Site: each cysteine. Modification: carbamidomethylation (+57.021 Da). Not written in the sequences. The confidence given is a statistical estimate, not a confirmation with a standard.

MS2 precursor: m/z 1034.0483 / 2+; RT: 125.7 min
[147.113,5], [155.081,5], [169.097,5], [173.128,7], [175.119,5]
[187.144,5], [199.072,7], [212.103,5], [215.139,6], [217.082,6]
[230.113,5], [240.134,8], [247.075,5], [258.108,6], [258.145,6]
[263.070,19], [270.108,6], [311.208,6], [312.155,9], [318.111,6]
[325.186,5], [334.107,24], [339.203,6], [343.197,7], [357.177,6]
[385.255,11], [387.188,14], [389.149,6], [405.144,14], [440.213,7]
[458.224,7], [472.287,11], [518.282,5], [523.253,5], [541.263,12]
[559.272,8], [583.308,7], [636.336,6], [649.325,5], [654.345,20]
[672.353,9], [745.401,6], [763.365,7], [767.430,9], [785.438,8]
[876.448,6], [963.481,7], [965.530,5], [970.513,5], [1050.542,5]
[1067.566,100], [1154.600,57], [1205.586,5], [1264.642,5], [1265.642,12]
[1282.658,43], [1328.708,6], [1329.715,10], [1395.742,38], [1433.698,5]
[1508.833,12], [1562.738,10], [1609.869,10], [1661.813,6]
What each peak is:
- 1067.566: y9
- 1154.600: y10
- 1282.658: y11
- 1395.742: y12
- 654.345: b7-H2O
- 387.188: b4
- 1508.833: y13
- 541.263: b6-H2O
- 385.255: y3
- 472.287: y4
- 1609.869: y14
- 312.155: b3-H2O
- 767.430: b8-H2O
- 672.353: b7
- 785.438: b8
- 559.272: b6
- 440.213: b5-H2O
- 458.224: b5
- 343.197: internal TLGA
- 199.072: b2-H2O
- 215.139: internal TL
- 745.401: y6
- 217.082: b2
- 1264.642: y11-H2O
- 175.119: y1
- 230.113: internal GAT
- 212.103: internal GAT-H2O
- 187.144: internal TL-CO
- 970.513: y8
- 1050.542: y9-NH3
Leading candidate: DTLGATLLQSPPQCLSPLR (prob. 0.99)
Modified residues: only the fixed ones
Monoisotopic mass: 2066.0830 Da
Cleavages seen: 13 of 18
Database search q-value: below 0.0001
Organism: Dicentrarchus labrax
Observed mass: 2066.082 Da
Stretches of unproven order: D1-T2, L3-G4, P12-Q13, C14-L15, P17-L18

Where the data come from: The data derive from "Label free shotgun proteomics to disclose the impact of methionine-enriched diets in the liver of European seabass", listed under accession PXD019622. Organism: Dicentrarchus labrax. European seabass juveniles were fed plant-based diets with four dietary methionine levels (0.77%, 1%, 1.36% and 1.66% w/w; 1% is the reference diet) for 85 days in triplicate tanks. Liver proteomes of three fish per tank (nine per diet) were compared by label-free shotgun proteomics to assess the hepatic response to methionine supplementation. The enzyme used for digestion was trypsin. Acquisition was done on Q Exactive.